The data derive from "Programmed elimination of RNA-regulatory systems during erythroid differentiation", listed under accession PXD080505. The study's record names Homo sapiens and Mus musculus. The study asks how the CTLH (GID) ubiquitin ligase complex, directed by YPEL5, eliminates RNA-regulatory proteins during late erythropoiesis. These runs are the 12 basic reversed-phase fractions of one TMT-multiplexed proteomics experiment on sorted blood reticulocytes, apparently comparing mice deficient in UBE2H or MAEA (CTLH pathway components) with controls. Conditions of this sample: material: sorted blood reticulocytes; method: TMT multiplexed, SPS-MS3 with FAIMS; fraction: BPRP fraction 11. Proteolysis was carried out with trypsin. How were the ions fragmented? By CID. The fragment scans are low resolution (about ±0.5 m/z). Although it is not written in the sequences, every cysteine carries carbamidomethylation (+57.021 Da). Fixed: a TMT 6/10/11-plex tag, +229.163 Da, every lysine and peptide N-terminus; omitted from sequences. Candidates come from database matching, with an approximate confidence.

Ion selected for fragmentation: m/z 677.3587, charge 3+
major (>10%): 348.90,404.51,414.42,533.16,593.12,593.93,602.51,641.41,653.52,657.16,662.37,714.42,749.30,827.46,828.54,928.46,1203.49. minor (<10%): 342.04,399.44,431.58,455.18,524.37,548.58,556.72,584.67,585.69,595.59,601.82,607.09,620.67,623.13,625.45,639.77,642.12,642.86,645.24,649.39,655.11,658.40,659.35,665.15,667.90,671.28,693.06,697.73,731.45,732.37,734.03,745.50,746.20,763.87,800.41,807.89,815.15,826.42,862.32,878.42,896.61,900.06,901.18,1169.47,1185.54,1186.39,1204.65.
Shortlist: {"INVTGIPDELSEEQTR": 0.99}
Monoisotopic mass: 2029.0531 Da | Mass error: +0.6 ppm | Explained intensity: 57% | Bonds covered: 7 of 15 | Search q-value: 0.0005 | Neutral mass: 2029.054 Da | Order taken from the database: I1-G5, P7-E9, E13-T15
Assignments: b6 = 827.46, y10++ = 602.51, b5 = 714.42, y6 = 749.30, y10 = 1203.49, b15++ = 928.46, b10++ = 641.41, b6++ = 414.42, y5 = 662.37, b6 13C = 828.54, y4 = 533.16, y10-H2O = 1185.54, y10 13C = 1204.65, y7 = 862.32, y5-NH3 = 645.24, y10-H2O 13C = 1186.39